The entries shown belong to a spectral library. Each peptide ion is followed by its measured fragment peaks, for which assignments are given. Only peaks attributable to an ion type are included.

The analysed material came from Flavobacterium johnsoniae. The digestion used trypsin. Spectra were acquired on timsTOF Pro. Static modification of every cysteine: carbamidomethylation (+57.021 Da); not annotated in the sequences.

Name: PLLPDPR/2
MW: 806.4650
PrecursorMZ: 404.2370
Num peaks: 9
255.146 12 y2-17
272.172 100 y2
324.226 10 b3
326.172 2 int LPD
387.200 1 y3
536.310 2 b5
579.325 1 y5-18
597.342 33 y5
710.422 32 y6
Confidence: 0.98